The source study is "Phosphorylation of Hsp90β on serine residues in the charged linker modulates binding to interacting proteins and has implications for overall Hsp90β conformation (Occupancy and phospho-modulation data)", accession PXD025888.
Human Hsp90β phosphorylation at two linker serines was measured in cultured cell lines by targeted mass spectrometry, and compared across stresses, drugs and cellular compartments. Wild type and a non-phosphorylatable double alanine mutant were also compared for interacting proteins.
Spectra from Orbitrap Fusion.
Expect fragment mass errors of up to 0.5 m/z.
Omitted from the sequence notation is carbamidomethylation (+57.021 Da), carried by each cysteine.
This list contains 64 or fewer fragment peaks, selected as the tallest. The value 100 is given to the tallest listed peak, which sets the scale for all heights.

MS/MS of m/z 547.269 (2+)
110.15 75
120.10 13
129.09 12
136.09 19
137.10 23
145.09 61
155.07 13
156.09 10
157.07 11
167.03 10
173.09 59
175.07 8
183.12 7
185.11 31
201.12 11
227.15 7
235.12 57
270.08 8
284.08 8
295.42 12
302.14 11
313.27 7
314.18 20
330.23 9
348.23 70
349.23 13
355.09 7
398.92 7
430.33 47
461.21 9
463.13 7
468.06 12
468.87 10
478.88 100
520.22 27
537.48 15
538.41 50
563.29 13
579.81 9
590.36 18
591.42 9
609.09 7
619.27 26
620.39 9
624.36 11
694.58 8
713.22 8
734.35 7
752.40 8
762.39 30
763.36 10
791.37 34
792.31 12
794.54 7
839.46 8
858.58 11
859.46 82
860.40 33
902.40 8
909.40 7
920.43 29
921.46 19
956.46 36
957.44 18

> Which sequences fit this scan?
HPPGDEIYR(+10.01) (99%)

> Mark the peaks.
[(136.09, "imm(Y)"), (185.11, "y1"), (235.12, "b2"), (314.18, "b3-H2O"), (330.23, "y2-H2O"), (348.23, "y2"), (430.33, "y7++"), (461.21, "y3"), (478.88, "y8++"), (538.41, "precursor-H2O++"), (590.36, "y4"), (591.42, "y4 iso1"), (762.39, "y6"), (763.36, "y6 iso1"), (859.46, "y7"), (860.40, "y7 iso1"), (909.40, "b8"), (956.46, "y8"), (957.44, "y8 iso1")]